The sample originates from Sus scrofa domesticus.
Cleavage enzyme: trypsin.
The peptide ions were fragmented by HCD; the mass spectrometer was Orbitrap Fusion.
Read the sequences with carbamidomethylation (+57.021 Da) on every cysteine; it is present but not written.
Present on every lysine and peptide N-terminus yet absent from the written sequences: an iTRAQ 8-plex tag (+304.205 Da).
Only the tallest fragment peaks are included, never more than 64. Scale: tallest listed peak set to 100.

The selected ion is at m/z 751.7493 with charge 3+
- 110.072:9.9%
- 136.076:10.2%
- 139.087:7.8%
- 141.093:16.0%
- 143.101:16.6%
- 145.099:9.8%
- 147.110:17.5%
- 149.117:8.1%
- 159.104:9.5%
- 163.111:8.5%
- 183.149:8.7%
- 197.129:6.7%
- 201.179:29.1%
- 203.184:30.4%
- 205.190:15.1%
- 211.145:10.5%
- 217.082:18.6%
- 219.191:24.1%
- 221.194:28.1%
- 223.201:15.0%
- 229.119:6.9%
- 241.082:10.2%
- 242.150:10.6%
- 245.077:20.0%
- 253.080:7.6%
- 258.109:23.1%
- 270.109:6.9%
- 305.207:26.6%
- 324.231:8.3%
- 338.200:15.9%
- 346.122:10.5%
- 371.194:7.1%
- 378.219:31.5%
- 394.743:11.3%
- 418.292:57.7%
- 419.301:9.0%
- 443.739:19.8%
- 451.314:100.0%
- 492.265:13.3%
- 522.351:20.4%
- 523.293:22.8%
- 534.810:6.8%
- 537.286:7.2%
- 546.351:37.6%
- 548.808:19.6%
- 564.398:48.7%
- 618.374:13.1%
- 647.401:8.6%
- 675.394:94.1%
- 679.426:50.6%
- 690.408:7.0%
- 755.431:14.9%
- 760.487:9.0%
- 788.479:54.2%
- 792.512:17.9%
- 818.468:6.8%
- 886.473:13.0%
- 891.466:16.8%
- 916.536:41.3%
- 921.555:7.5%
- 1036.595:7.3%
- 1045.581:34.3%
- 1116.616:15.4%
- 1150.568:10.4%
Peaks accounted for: {"y1": 451.314, "y2": 564.398, "y3": 679.426, "y4": 792.512, "y5": 921.555, "y6": 1036.595, "b1": 418.292, "b2": 546.351, "b3": 675.394, "b4": 788.479, "b5": 916.536, "b6": 1045.581, "b7": 1116.616, "a3": 647.401, "a4": 760.487, "internal TD": 217.082, "internal LD": 229.119, "internal LQ": 242.150, "internal DE": 245.077, "internal QE": 258.109, "internal TDE": 346.122, "internal QEL": 371.194}
Proposed peptide: LQELQEATDELDLK [0.99]
Chemical formula: C84[13C]14H165N23[15N]2O34
Calculated monoisotopic mass: 2252.2361 Da
Share of listed intensity explained: 53%
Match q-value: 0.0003
Observed mass: 2252.226 Da